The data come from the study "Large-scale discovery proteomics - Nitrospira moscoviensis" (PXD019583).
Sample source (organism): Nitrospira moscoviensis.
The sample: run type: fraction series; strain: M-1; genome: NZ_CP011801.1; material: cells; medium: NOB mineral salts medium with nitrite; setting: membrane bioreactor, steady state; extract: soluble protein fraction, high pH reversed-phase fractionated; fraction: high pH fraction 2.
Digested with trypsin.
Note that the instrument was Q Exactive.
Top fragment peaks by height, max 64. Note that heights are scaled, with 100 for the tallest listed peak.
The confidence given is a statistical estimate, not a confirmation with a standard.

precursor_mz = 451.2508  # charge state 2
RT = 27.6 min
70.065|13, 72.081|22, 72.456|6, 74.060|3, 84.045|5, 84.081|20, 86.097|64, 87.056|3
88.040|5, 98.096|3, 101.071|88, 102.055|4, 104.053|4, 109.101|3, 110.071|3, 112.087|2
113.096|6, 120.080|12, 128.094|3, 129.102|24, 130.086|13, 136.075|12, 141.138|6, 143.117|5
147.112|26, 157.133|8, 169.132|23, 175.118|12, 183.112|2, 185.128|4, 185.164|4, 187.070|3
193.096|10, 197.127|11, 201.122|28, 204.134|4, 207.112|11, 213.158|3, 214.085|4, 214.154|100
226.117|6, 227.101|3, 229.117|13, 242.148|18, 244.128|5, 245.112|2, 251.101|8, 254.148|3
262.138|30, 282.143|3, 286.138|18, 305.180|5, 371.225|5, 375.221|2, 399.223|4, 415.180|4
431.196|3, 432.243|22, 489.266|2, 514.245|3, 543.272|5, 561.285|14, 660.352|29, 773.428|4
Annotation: {"y1 +K": 147.112, "y6": 660.352, "y7 +I": 773.428, "b2 +QI": 242.148, "y1-18": 129.102, "y1-17": 130.086, "y2-17": 201.122, "a1": 101.071, "a2": 214.154, "internal-IA-28": 157.133, "internal-IA": 185.128, "imm(E-18)": 84.045, "imm(K-17)": 84.081, "imm(L/I)": 86.097, "imm(E)": 102.055}
Peptide: QIAEEIAK
Estimated confidence: medium, 70%
Could also be: something unlisted - very low, 30%
Observed mass: 900.487 Da